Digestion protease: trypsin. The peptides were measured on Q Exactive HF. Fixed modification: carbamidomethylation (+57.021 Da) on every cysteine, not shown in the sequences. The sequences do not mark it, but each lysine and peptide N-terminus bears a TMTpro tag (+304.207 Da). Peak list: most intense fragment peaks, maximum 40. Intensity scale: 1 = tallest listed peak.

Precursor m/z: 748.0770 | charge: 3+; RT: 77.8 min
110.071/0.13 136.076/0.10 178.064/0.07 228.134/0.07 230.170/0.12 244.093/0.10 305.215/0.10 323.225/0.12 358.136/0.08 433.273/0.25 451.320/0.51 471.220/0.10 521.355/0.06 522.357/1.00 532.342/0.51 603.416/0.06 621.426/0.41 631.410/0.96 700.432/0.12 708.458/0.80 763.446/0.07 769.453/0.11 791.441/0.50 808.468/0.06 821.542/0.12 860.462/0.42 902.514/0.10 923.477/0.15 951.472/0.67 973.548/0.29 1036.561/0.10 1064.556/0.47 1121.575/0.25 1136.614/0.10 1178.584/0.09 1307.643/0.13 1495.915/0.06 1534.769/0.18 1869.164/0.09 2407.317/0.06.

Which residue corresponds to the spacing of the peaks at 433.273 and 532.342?
The distance between the peaks is 99.069, which fits the residue mass of valine (V), 99.068.

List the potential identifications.
1) QVVCCIGGENLSVAK - 99%

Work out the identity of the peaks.
522.357 is y2 | 631.410 is b3 | 708.458 is y4 | 951.472 is b5 | 451.320 is y1 | 532.342 is b2 | 791.441 is b4 | 1064.556 is b6 | 621.426 is y3 | 1121.575 is b7 | 433.273 is b1 | 1534.769 is b11 | 923.477 is a5 | 1307.643 is b9 | 821.542 is y5 | 1036.561 is a6 | 305.215 is intact tag | 244.093 is int. EN | 358.136 is int. GGEN | 763.446 is a4 | 228.134 is int. NL | 603.416 is a3

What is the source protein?
26S proteasome non-ATPase regulatory subunit 5 (Psmd5, G3V8G2), residues 129 to 143.